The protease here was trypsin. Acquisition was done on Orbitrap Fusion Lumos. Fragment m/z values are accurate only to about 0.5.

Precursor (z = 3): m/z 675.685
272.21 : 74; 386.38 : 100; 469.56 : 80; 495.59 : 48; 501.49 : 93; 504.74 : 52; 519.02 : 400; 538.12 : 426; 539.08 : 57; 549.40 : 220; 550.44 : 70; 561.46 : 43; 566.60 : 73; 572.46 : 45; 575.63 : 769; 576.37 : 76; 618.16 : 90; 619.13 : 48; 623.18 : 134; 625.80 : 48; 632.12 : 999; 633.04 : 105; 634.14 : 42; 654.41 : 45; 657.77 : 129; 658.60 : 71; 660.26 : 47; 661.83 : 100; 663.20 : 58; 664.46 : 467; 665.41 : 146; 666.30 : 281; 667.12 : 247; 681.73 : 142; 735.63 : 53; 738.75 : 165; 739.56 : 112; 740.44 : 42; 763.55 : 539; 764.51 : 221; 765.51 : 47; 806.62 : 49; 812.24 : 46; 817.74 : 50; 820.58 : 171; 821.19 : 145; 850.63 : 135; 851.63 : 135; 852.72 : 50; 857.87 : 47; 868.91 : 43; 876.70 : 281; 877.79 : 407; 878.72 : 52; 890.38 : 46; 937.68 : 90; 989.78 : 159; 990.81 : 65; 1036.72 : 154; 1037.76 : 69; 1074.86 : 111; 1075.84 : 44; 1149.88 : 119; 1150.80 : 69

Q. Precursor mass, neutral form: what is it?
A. Multiplying (m/z − 1.00728) by 3 gives a neutral mass of 2024.033 Da.

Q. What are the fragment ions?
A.
y3 +NPR: 386.38
y4 +Y: 549.40
y5 +D: 664.46
y6 +V: 763.55
y7 +L: 876.70
y8 +L: 989.78
y8^2: 495.59
b8: 937.68
b8^2: 469.56
b9 +V: 1036.72
b9^2: 519.02
b10 +L: 1149.88
b10^2: 575.63
b11^2 +L: 632.12
b12^2 +V: 681.73
b14^2 +DY: 820.58
b15^2 +N: 877.79
b10-18^2: 566.60
b11-18^2: 623.18
y5 iso1: 665.41
y6 iso1: 764.51
y8 iso1: 990.81
b9 iso1: 1037.76
b10 iso1: 1150.80

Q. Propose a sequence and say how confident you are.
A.
- HATEELQQVLLVDYNPR (99%)

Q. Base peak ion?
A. The signal at m/z 632.12 is annotated b11^2: the first 11 residues (HATEELQQVLL), charge 2+.

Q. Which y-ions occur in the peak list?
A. y3, y4, y5, y6, y7 and y8.

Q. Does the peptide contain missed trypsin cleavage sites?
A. None.

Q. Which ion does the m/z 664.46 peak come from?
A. The peak at m/z 664.46 is assigned to y5, which represents the last 5 residues (DYNPR), charge 1+.